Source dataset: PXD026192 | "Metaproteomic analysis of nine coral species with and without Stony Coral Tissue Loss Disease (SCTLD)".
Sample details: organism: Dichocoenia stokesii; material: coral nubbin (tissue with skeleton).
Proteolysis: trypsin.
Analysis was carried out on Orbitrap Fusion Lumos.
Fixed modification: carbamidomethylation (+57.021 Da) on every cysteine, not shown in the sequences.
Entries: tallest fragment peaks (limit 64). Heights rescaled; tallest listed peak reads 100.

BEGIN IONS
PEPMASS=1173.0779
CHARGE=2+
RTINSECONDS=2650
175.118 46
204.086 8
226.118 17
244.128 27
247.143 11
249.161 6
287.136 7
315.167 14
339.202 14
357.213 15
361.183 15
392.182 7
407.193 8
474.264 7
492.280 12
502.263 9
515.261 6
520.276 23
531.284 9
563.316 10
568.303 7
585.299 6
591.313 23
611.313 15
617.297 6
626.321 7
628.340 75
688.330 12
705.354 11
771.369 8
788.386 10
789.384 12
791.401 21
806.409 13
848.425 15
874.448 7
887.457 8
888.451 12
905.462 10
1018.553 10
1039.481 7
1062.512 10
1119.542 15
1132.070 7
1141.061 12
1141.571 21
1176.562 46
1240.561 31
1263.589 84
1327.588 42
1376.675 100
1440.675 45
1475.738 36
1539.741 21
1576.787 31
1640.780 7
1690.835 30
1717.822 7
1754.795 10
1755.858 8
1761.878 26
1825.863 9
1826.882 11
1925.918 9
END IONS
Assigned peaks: 175.118 y1 | 226.118 b2-H2O | 244.128 b2 | 287.136 internal ANT | 315.167 internal NTV | 339.202 b3-H2O | 357.213 b3 | 392.182 internal DLY | 492.280 a4 | 502.263 b4-H2O | 520.276 b4 | 563.316 a5 | 591.313 b5 | 626.321 y6-H2O | 688.330 b6-NH3 | 705.354 b6 | 788.386 b7-H2O | 789.384 b7-NH3 | 806.409 b7 | 887.457 b8-H2O | 888.451 b8-NH3 | 905.462 b8 | 1018.553 b9 | 1039.481 y9 | 1240.561 y12 | 1327.588 y13 | 1440.675 y14 | 1539.741 y15 | 1640.780 y16 | 1825.863 y18
Proposed peptides:
1. KDLYANTVLSGGSTMYPGISDR, probability 0.99
Calculated monoisotopic mass: 2344.1369 Da | Mass error: +1.8 ppm | Cleavages seen: 11 of 21 | Order not fixed by the main ion series: K1-D2, G11-S13, T14-D21